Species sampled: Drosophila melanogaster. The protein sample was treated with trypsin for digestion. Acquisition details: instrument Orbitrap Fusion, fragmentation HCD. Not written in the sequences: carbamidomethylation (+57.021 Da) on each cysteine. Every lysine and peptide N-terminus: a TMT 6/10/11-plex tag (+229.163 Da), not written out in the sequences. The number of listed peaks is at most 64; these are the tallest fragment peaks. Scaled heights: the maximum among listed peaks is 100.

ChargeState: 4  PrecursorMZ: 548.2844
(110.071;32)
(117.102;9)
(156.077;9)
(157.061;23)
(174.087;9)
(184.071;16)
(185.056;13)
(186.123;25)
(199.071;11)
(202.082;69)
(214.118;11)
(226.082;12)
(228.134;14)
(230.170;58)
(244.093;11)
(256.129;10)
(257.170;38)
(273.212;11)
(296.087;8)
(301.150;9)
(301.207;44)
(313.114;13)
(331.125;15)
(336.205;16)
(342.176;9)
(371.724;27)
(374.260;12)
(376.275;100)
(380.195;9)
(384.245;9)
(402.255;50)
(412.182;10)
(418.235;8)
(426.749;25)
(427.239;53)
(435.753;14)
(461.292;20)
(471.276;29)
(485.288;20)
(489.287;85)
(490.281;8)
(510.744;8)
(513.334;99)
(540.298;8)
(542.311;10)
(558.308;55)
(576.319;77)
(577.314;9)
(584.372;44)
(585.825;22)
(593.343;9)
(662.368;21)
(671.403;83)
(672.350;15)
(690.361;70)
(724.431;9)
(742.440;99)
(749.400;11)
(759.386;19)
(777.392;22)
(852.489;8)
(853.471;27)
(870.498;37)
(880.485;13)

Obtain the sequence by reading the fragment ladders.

The uncharged mass of the precursor at m/z 548.2844 (4+) is 2189.108 Da.

Series: y; read from: C-terminus; start: water plus a proton (19.018):
y1 376.275: +357.257 = K(+229.16)
y2 513.334: +137.059 = H
y3 584.372: +71.038 = A
y4 671.403: +87.031 = S
y5 742.440: +71.037 = A
y6 870.498: +128.058 = Q
From the last y ion to the whole peptide (MH+): 1319.62 = a gap (residues unknown)

The b series goes from the N-terminus, and its starting value is a proton (1.007):
b1 301.207: +300.200 = A with the terminal +229.16
b2 402.255: +101.048 = T
b3 489.287: +87.032 = S
b4 576.319: +87.032 = S
b5 690.361: +114.042 = N
b6 777.392: +87.031 = S

Between the cleavages of b 777.392 and y 870.498, by the precursor mass: 543.23 = a gap (residues unknown)

Combined: ATSSNS{543.23}QASAHK. These steps give only the mass of each gap.

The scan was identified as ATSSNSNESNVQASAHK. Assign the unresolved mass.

Gap 543.23 -> NESNV (543.229)
Whole peptide: calculated 2189.108 Da, measured 2189.108.

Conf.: 0.99
Interpreted peaks:
110.071 Imm-H
174.087 int. SN-CO
184.071 int. SN-H2O
186.123 int. NV-CO
202.082 int. SN
214.118 int. NV
226.082 int. NE-H2O
228.134 int. VQ
230.170 cleaved tag
244.093 int. NE
257.170 y2^2
273.212 a1
301.150 int. SNV
301.207 b1
313.114 int. SNE-H2O
331.125 int. SNE
336.205 y4^2
342.176 int. NVQ
371.724 y5^2
374.260 a2
376.275 y1
384.245 b2-H2O
402.255 b2
426.749 y6-H2O^2
427.239 y6-NH3^2
435.753 y6^2
461.292 a3
471.276 b3-H2O
485.288 y7^2
489.287 b3
513.334 y2
542.311 y8^2
558.308 b4-H2O
576.319 b4
577.314 y9-NH3^2
584.372 y3
585.825 y9^2
662.368 a5
671.403 y4
672.350 b5-H2O
690.361 b5
724.431 y5-H2O
742.440 y5
749.400 a6
759.386 b6-H2O
777.392 b6
852.489 y6-H2O
853.471 y6-NH3
870.498 y6